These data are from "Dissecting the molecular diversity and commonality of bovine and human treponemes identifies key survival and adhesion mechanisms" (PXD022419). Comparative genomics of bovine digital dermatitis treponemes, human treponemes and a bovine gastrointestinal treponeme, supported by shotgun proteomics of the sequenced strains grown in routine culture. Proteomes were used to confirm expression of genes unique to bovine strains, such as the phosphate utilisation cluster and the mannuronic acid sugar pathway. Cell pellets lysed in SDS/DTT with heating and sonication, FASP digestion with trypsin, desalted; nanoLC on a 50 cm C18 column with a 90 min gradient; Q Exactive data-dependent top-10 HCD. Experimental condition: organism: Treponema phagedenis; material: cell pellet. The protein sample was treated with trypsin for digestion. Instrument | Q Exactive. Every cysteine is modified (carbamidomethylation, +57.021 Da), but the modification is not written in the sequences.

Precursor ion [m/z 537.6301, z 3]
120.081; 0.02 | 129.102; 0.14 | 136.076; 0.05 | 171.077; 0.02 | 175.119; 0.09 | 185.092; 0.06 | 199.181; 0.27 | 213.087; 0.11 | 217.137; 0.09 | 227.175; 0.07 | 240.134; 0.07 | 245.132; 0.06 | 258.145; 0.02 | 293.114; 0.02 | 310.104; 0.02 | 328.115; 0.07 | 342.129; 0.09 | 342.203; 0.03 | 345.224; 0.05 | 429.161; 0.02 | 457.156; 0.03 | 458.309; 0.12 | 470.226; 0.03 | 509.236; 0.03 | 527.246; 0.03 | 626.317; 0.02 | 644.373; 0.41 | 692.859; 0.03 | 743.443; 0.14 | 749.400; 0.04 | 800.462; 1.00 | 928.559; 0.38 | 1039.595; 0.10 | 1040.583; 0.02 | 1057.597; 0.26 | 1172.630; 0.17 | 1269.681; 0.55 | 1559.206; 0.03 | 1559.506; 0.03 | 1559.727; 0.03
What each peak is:
175.119 → y1 +R
345.224 → y3 +AV
458.309 → y4 +I
644.373 → y6 +GE
743.443 → y7 +V
800.462 → y8 +G
928.559 → y9 +K
1057.597 → y10 +E
1172.630 → y11 +D
1269.681 → y12 +P
692.859 → y13^2 +D
749.400 → y14^2 +L
227.175 → b2 +IL
342.203 → b3 +D
1039.595 → y10-H2O
1040.583 → y10-NH3
199.181 → a2
185.092 → internal DP-CO
213.087 → internal DP
240.134 → internal EK-H2O
258.145 → internal EK
328.115 → internal DPD
342.129 → internal PDE
457.156 → internal DPDE
470.226 → internal PDEK
527.246 → internal PDEKG
626.317 → internal PDEKGV
Suggested sequence: ILDPDEKGVGEIAVR (0.99)
Molecular formula: C70H119N19O24
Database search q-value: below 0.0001
Observed mass: 1609.868 Da